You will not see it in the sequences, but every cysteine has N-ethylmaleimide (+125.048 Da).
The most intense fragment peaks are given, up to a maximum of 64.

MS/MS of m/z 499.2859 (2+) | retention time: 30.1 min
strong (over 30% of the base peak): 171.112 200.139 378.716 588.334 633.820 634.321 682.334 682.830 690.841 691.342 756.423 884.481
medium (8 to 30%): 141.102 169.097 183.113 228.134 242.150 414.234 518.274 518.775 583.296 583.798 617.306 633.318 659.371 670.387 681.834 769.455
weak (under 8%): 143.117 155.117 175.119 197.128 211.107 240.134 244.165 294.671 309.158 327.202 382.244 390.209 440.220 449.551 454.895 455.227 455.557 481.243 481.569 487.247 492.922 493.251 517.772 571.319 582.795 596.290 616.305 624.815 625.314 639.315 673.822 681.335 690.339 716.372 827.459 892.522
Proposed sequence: IGAPAPGSVTK
Match confidence: 99%
Monoisotopic mass: 996.5604 Da | Precursor mass error: -3.2 ppm | Matched intensity: 29% | Bond coverage: 5 of 10 | Stretches of unproven order: P6-K11
Ion assignments:
143.117 → a2
171.112 → b2
240.134 → int. APA
242.150 → b3
294.671 → y6 2+
378.716 → y8 2+
414.234 → y9 2+
588.334 → y6
659.371 → y7
756.423 → y8
827.459 → y9
884.481 → y10
Likely also present: NIVVQQAPK (2+), giving b2 228.134, y2 244.165, b3 327.202, y5 571.319, y6 670.387, y7 769.455

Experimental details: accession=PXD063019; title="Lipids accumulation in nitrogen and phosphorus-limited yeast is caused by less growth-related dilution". The study covers Yarrowia lipolytica and Rhodotorula toruloides. Conditions of this sample: strain: IFO0880; material: cells; method: label-free data-dependent acquisition, Orbitrap Fusion Lumos. Digestion was done with trypsin. Fragmentation by HCD.